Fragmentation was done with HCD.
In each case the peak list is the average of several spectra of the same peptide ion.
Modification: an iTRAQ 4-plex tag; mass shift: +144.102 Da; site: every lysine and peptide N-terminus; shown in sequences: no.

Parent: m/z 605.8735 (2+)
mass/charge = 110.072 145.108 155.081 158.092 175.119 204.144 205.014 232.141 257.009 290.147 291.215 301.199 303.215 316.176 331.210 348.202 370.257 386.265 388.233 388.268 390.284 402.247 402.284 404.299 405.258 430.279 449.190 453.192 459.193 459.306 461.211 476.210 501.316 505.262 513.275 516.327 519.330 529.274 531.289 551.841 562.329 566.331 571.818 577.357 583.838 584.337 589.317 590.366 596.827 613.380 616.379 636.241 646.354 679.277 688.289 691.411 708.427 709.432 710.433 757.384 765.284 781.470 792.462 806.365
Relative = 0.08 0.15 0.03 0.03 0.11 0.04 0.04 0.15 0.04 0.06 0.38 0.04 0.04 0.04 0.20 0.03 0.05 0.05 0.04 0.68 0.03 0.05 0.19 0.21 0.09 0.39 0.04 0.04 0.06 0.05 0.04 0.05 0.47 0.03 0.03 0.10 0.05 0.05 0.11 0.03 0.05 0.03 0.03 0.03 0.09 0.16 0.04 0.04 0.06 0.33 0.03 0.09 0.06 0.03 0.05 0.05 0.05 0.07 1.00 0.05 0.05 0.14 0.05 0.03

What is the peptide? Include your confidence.
SVVAPPGAPK [confident]

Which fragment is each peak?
[(145.11, "whole tag"), (155.08, "internal PG"), (204.14, "a(1)"), (232.14, "b(1)"), (291.22, "y(1)"), (303.22, "a(2)"), (331.21, "b(2)"), (370.26, "y(2)-H2O"), (388.27, "y(2)"), (402.28, "a(3)"), (430.28, "b(3)"), (459.31, "y(3)"), (501.32, "b(4)"), (516.33, "y(4)"), (613.38, "y(5)"), (710.43, "y(6)"), (781.47, "y(7)")]

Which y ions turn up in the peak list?
y1, y2, y3, y4, y5, y6 and y7.

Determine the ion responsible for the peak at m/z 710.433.
It is y(6) at m/z 710.433: the last 6 residues (PPGAPK), charge 1+.

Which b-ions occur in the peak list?
b1, b2, b3 and b4.